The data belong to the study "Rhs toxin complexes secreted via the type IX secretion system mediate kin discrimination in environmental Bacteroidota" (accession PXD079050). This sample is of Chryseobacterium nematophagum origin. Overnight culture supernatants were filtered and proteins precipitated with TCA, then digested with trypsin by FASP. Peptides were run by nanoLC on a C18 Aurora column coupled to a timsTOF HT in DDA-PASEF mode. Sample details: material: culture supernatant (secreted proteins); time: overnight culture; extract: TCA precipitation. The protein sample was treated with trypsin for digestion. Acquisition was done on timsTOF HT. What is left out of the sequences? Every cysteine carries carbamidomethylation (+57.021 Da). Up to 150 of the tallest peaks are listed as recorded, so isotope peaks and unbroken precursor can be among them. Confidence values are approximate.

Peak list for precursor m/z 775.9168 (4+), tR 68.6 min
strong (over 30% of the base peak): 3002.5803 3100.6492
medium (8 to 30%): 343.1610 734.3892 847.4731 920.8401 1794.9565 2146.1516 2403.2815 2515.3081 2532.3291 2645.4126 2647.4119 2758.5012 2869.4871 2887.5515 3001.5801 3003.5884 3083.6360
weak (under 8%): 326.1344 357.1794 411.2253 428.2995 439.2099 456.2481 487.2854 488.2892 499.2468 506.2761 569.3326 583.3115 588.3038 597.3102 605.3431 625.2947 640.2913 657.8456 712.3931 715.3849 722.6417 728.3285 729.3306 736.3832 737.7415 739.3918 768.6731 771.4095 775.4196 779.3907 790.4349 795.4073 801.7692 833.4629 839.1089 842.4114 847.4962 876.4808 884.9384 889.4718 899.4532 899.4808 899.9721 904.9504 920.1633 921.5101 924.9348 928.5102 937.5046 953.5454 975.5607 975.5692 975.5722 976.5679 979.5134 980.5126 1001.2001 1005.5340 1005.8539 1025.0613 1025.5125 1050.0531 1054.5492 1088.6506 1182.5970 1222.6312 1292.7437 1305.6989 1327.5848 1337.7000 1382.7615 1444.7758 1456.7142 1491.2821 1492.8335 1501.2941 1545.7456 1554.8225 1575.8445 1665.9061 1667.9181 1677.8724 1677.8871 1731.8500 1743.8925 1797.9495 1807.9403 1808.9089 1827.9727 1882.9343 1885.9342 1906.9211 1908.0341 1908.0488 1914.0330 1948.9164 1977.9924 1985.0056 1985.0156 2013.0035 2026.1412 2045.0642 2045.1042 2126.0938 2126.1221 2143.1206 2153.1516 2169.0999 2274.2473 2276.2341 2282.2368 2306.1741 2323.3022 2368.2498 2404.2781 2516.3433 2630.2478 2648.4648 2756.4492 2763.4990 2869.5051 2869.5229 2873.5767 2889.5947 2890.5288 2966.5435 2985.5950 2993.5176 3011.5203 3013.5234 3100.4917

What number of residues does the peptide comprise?
26 amino acid residues.

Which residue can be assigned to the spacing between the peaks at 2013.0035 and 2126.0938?
The interval measures 113.0903 and matches leucine or isoleucine (L/I), residue mass 113.0841.

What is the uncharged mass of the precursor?
Taking the proton mass 1.00728 off the m/z and then multiplying by 4 gives 3099.638 Da.

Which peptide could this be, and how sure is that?
VNELIEEKTHIEIEMGFIKLEVSMLR, 99%

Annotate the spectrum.
326.1344  b3-NH3
343.1610  b3
357.1794  NEL internal
456.2481  b4
506.2761  y4
569.3326  b5
588.3038  b10-H2O(2+)
597.3102  b10(2+)
605.3431  y5
712.3931  y12(2+)
722.6417  y24(4+)
734.3892  y6
771.4095  parent-H2O(4+)
801.7692  y20(3+)
833.4629  y14(2+)
847.4731  y7
889.4718  y15-NH3(2+)
904.9504  b15(2+)
920.1633  y23(3+)
937.5046  b8-H2O
975.5692  y8
976.5679  y8 isotope
1001.2001  y25(3+)
1054.5492  b18-H2O(2+)
1088.6506  y9
1292.7437  y11
1501.2941  y25(2+)
1665.9061  y14
1677.8724  b14
1794.9565  y15
1808.9089  b15
1908.0341  y16
1985.0156  a17
2013.0035  b17
2045.1042  y17
2126.0938  b18
2146.1516  y18
2274.2473  y19
2403.2815  y20
2404.2781  y20 isotope
2515.3081  y21-NH3
2532.3291  y21
2645.4126  y22
2758.5012  y23
2869.5229  y24-H2O
2887.5515  y24
3001.5801  y25
3002.5803  y25 isotope
3003.5884  y25 2nd isotope
3100.6492  parent